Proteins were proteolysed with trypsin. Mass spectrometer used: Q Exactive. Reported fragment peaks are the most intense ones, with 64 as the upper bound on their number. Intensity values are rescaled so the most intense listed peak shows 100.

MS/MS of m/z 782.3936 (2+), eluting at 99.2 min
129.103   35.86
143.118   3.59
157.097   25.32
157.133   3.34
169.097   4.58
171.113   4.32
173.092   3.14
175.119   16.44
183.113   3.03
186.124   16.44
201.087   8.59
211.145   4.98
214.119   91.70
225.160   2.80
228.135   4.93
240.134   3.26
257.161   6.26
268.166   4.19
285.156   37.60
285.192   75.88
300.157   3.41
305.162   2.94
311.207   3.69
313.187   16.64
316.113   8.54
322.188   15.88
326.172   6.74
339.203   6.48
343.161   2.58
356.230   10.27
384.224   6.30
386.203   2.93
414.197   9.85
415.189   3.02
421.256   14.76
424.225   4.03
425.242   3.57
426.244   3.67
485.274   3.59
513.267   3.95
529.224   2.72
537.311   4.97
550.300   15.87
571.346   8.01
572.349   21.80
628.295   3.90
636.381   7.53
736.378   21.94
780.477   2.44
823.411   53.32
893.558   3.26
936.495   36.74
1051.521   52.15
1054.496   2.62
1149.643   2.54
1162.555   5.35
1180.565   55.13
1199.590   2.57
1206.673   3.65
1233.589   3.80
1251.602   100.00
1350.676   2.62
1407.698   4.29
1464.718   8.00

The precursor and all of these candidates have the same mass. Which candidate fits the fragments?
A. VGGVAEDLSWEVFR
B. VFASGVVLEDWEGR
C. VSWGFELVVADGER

A = VGGVAEDLSWEVFR. Tally of matched b and y ions: 19 for A, 2 for B and 2 for C.

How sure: high, 99%
Assignments:
- 1251.602: y(10)
- 214.119: b(3)
- 285.192: a(4)
- 1180.565: y(9)
- 823.411: y(6)
- 1051.521: y(8)
- 285.156: internal GGVA
- 936.495: y(7)
- 129.103: a(2)
- 157.097: b(2)
- 736.378: y(5)
- 313.187: b(4)
- 175.119: y(1)
- 186.124: a(3)
- 322.188: y(2)
- 550.300: y(4)
- 421.256: y(3)
- 356.230: a(5)
- 201.087: internal AE
- 316.113: internal AED
- 1464.718: y(13)
- 384.224: b(5)
- 1162.555: y(9)-H2O
- 228.135: internal GVA
- 171.113: internal VA
- 1407.698: y(12)
- 513.267: b(6)
- 628.295: b(7)
- 1233.589: y(10)-H2O
- 485.274: a(6)
- 143.118: internal VA-CO
- 300.157: internal VAE
- 173.092: internal AE-CO
- 305.162: y(2)-NH3
- 1350.676: y(11)